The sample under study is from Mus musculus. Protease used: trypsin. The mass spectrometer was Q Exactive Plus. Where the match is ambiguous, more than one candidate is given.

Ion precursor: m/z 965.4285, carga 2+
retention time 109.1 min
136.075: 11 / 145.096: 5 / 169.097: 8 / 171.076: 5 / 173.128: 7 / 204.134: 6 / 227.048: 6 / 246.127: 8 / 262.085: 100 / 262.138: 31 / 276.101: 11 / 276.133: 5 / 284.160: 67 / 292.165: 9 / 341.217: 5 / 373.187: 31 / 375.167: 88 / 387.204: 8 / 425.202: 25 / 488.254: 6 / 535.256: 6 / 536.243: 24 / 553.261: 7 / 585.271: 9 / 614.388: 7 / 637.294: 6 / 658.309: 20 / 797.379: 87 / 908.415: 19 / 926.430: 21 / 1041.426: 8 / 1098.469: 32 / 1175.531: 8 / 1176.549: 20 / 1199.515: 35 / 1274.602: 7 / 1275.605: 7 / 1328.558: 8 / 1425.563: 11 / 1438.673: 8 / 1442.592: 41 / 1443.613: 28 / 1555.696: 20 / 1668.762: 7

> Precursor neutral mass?
Result 1928.842 Da; calc: (m/z − 1.00728) × 2.

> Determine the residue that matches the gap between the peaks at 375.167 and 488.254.
Spacing 113.087 -> leucine or isoleucine (L/I), residue mass 113.084.

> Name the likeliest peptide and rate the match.
TC(+57.02)LLNETGDEPFQYKN(+0.98), probability 99%

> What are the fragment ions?
ion	m/z
imm Y	136.075
b2	262.085
y2	262.138
internal-FQ	276.133
internal-YK	292.165
internal-LLN	341.217
internal-PFQ	373.187
b3	375.167
internal-C(+57.02)LL	387.204
y3	425.202
b4	488.254
y4-NH3	536.243
y4	553.261
b5-NH3	585.271
y6	797.379
y7-H2O	908.415
y7	926.430
y9	1098.469
y10	1199.515
y11	1328.558
y12-NH3	1425.563
y12	1442.592
y13	1555.696
y14	1668.762

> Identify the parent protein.
Glutamine synthetase (Glul, P15105), residues 358 to 373 (other genes whose proteins hold it: 1).

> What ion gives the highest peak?
The ion b2 gives the peak at m/z 262.085; it corresponds to the first 2 residues (TC), charge 1+.

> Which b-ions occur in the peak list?
b2, b3 and b4.